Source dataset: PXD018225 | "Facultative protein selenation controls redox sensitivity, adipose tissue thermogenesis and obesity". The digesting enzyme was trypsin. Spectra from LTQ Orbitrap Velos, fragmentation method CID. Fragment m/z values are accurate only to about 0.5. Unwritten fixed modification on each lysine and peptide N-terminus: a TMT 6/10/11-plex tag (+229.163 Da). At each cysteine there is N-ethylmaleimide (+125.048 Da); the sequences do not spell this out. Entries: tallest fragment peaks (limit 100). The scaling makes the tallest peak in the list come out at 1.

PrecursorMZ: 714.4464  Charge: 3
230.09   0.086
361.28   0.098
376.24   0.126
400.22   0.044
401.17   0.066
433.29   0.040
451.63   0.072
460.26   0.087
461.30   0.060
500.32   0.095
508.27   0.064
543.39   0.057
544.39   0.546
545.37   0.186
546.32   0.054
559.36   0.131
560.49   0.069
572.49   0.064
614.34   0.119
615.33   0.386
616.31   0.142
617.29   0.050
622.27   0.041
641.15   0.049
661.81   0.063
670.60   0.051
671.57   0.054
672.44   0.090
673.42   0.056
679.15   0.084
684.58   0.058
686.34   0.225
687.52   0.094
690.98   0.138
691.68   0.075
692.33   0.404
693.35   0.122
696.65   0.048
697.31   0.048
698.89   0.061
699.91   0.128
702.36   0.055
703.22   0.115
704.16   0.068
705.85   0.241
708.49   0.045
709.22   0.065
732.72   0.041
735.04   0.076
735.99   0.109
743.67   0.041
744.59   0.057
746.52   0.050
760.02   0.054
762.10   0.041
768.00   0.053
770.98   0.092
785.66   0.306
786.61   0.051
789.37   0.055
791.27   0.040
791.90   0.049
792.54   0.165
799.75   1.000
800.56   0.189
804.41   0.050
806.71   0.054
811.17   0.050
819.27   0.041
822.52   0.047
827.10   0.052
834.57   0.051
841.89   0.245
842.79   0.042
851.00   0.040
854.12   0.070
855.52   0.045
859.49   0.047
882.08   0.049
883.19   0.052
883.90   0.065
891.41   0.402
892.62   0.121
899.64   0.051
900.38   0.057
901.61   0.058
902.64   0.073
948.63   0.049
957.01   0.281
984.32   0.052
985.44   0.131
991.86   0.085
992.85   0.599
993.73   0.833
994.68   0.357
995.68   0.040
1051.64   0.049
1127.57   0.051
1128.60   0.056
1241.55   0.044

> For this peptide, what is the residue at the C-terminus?
Lysine, written K.

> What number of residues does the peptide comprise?
A total of 12 residues.

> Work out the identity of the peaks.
{"y1": 376.24, "y3": 544.39, "y4": 901.61, "y7++": 679.15, "y10++": 841.89, "y11++": 891.41, "b1": 361.28, "b2": 460.26, "b3": 559.36, "b4": 672.44, "b5": 785.66, "b7": 1127.57, "b9++": 799.75, "y3 isotope": 545.37, "b5 isotope": 786.61}

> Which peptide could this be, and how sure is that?
1. MVVLLCNLKPAK (0.99)

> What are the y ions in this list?
y1, y3, y4, y7, y10 and y11.

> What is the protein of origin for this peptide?
Aminoacyl tRNA synthase complex-interacting multifunctional protein 1 (Aimp1, P31230), residues 204 to 215.